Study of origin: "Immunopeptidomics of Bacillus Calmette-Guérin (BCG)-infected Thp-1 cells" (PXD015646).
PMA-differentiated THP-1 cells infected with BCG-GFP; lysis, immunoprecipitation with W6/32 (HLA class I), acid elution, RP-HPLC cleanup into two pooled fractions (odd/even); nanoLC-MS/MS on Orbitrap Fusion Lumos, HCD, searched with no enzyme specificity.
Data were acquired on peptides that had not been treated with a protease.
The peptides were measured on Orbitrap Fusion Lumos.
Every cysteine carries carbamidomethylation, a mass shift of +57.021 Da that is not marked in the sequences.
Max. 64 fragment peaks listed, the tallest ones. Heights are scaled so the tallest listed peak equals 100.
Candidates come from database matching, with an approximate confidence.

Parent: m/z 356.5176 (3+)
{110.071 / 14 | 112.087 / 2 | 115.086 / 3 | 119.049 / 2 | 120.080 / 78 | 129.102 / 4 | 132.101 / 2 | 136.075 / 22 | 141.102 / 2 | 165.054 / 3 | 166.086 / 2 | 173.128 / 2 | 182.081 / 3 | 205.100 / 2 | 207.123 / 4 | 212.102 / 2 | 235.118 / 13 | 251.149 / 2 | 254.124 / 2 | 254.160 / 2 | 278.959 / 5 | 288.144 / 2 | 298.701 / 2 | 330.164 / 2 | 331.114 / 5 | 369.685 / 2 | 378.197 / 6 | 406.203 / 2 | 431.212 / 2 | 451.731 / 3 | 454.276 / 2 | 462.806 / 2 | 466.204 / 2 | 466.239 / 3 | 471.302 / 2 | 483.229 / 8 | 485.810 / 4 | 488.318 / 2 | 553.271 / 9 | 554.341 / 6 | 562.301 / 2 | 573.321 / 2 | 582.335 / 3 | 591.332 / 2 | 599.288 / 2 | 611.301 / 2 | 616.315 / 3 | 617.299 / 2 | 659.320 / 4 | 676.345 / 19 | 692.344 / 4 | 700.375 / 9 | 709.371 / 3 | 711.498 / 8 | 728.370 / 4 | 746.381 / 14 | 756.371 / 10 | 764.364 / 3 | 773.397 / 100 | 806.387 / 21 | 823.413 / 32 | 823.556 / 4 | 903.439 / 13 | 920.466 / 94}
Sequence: FPNRSGSRF [99%]
Modifications: none | Precursor mass error: +0.1 ppm | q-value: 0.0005 | Protein match: Mesoderm induction early response protein 2 (MIER2, Q8N344) | Location: 159-167 | Residues the ladder does not order: S7-R8
Peak identities: [(112.087, "imm R-NH3"), (120.080, "imm F"), (166.086, "y1"), (212.102, "internal PN"), (330.164, "b6²⁺"), (451.731, "b8²⁺"), (466.239, "y4"), (553.271, "y5"), (599.288, "internal PNRSGS"), (659.320, "b6"), (692.344, "y6-NH3"), (709.371, "y6"), (806.387, "y7-NH3"), (823.413, "y7"), (903.439, "y8-NH3"), (920.466, "y8")]